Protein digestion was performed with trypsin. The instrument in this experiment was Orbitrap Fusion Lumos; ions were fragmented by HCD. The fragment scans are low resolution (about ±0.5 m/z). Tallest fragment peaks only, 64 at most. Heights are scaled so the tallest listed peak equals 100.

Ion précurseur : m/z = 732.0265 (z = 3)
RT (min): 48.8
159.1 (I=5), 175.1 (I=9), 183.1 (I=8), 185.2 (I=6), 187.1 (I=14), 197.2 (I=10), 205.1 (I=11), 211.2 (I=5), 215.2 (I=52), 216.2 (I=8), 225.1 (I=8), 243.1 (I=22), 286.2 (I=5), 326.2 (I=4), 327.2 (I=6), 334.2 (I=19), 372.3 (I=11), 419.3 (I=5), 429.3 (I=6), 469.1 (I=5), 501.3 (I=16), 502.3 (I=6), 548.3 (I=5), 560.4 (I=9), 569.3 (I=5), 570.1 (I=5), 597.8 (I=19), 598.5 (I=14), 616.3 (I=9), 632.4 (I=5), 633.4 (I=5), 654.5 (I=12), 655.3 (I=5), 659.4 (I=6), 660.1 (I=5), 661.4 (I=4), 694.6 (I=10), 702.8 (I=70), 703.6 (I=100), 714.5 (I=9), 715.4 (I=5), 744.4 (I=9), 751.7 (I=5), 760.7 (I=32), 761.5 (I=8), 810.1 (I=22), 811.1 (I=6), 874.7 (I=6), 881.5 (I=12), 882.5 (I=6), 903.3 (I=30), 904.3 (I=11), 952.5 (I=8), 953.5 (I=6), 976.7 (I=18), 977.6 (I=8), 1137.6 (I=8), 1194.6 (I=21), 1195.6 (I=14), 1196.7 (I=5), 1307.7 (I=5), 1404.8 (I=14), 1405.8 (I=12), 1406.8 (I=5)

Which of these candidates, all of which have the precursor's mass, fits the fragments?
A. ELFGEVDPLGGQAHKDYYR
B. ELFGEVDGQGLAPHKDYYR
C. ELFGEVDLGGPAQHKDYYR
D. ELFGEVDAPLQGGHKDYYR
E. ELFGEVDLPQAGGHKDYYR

A. Number of matched b and y ions: 21 for A, 14 for B, 14 for C, 14 for D and 16 for E.

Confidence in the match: 99%
Ion assignments:
- y(1), 175.1
- a(2), 215.2
- b(2)-H2O, 225.1
- b(2), 243.1
- b(3)-H2O, 372.3
- a(4), 419.3
- b(4)-H2O, 429.3
- y(3), 501.3
- y(3) isotope, 502.3
- a(5), 548.3
- y(9)-H2O++, 560.4
- y(9)++, 569.3
- y(10)++, 597.8
- y(4), 616.3
- y(11)++, 654.5
- y(12)++, 702.8
- y(5), 744.4
- y(13)++, 760.7
- y(14)++, 810.1
- y(15)++, 874.7
- y(6), 881.5
- y(6) isotope, 882.5
- y(16)++, 903.3
- y(7), 952.5
- y(7) isotope, 953.5
- y(17)++, 976.7
- y(9), 1137.6
- y(10), 1194.6
- y(10) isotope, 1195.6
- y(11), 1307.7
- y(12), 1404.8
- y(12) isotope, 1405.8